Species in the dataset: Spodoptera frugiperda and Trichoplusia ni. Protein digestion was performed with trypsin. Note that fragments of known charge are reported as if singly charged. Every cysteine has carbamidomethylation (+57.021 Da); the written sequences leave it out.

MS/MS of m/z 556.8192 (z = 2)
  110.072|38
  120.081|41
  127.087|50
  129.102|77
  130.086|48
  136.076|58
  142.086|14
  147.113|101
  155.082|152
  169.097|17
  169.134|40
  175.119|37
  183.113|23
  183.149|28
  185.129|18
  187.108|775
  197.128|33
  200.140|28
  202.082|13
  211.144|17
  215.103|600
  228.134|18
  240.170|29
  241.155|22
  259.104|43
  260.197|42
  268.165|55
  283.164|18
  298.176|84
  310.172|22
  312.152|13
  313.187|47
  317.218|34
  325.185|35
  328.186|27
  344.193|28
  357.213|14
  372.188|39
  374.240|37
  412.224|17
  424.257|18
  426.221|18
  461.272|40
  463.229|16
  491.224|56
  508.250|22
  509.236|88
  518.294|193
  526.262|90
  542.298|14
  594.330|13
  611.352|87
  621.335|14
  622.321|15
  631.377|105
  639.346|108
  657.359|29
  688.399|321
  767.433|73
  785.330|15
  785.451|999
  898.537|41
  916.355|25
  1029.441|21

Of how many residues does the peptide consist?
A total of 11 residues.

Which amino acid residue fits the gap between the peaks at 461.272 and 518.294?
The step is 57.022; glycine (G) has residue mass 57.021 and matches it.

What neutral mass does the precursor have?
In daltons, 1111.624, from (m/z − 1.00728) × 2.

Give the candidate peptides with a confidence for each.
* DVLPGIGSNIK [99%]

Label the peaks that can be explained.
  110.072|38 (none)
  120.081|41 (none)
  127.087|50 (int PG-CO)
  129.102|77 (y1-H2O)
  130.086|48 (y1-NH3)
  136.076|58 (none)
  142.086|14 (none)
  147.113|101 (y1)
  155.082|152 (int PG)
  169.097|17 (none)
  169.134|40 (none)
  175.119|37 (none)
  183.113|23 (none)
  183.149|28 (int LP-CO)
  185.129|18 (none)
  187.108|775 (a2)
  197.128|33 (none)
  200.140|28 (int NI-CO)
  202.082|13 (int SN)
  211.144|17 (int LP)
  215.103|600 (b2)
  228.134|18 (int NI)
  240.170|29 (none)
  241.155|22 (none)
  259.104|43 (int GSN)
  260.197|42 (y2)
  268.165|55 (int LPG)
  283.164|18 (none)
  298.176|84 (none)
  310.172|22 (b3-H2O)
  312.152|13 (none)
  313.187|47 (none)
  317.218|34 (none)
  325.185|35 (int PGIG)
  328.186|27 (b3)
  344.193|28 (none)
  357.213|14 (y3-NH3)
  372.188|39 (int IGSN)
  374.240|37 (y3)
  412.224|17 (none)
  424.257|18 (none)
  426.221|18 (none)
  461.272|40 (y4)
  463.229|16 (none)
  491.224|56 (none)
  508.250|22 (none)
  509.236|88 (none)
  518.294|193 (y5)
  526.262|90 (int PGIGSN)
  542.298|14 (none)
  594.330|13 (none)
  611.352|87 (none)
  621.335|14 (none)
  622.321|15 (none)
  631.377|105 (y6)
  639.346|108 (none)
  657.359|29 (none)
  688.399|321 (y7)
  767.433|73 (none)
  785.330|15 (none)
  785.451|999 (y8)
  898.537|41 (y9)
  916.355|25 (none)
  1029.441|21 (none)